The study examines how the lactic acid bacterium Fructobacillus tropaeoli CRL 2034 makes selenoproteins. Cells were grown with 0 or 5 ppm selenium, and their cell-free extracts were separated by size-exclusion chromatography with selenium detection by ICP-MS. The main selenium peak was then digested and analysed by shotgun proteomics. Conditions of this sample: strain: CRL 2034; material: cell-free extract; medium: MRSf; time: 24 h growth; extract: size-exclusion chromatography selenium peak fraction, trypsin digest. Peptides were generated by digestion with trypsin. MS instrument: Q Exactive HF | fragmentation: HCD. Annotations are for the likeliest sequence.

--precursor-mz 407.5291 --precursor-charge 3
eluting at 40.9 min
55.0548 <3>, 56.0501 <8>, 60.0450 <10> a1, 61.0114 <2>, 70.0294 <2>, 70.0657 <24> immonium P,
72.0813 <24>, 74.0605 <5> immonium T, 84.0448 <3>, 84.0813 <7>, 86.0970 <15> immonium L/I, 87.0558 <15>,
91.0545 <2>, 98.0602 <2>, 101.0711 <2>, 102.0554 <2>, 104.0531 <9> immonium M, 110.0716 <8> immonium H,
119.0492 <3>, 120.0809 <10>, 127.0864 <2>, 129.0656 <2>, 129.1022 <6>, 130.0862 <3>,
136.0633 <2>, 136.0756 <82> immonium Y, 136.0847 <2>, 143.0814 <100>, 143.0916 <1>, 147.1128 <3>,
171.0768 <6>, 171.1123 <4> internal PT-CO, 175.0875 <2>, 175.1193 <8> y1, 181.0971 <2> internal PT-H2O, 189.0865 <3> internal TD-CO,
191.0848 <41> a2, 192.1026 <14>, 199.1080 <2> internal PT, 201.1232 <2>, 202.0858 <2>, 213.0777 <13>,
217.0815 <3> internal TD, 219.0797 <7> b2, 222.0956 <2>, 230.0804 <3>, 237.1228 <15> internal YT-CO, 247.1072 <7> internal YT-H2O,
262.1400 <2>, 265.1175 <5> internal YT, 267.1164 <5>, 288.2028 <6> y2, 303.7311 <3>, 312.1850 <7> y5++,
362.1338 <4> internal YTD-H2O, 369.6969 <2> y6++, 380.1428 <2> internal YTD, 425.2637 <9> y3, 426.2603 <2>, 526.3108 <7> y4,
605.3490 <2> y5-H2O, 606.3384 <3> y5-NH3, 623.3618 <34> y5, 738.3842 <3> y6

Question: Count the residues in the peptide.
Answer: Number of residues: 10.

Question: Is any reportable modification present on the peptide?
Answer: No, none.

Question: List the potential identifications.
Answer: SMYTDPTHIR [99%]

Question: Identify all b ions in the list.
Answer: b2.

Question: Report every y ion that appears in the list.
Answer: y1, y2, y3, y4, y5 and y6.

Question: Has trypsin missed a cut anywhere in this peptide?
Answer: No.

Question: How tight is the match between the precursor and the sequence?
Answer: The calculated m/z equals 407.5291; accordingly, the error equals -0.1 ppm.